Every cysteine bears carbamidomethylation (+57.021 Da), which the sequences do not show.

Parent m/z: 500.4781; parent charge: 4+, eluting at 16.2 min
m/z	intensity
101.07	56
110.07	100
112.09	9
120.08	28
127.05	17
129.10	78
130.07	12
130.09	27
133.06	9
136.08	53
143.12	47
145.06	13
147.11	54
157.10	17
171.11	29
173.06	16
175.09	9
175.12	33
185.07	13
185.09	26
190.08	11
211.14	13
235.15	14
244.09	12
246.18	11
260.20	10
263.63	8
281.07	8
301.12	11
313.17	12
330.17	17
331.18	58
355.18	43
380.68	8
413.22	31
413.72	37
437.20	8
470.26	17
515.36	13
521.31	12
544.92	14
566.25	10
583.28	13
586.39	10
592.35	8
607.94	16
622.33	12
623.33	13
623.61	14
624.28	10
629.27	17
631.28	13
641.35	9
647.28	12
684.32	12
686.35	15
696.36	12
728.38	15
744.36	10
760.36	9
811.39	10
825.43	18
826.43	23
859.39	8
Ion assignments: {"101.07": "immonium Q", "110.07": "immonium H", "112.09": "immonium R-17", "143.12": "a2", "171.11": "b2", "175.12": "y1", "301.12": "int. GDQ", "380.68": "y6^2", "583.28": "y5-64", "629.27": "y15^3", "647.28": "y5", "696.36": "y6-64", "760.36": "y6", "811.39": "y7-64", "859.39": "b7"}
First choice: IGDQW(+15.99)DKQHDLGHM(+15.99)MR (prob. 0.10) or IGDQW(+15.99)DKQH(+15.99)DLGHMMR (prob. 0.10) or IGDQW(+15.99)DKQHDLGH(+15.99)MMR (prob. 0.10) or IGDQW(+15.99)DKQHDLGHMM(+15.99)R (prob. 0.10) or something else (prob. 0.60)
These differ only in where the modification sits.
Measured neutral mass: 1997.883 Da

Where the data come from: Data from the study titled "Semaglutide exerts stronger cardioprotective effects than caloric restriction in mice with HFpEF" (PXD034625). Derived from Mus musculus. The sample: material: blood plasma. Protease: trypsin. Fragmentation method: HCD.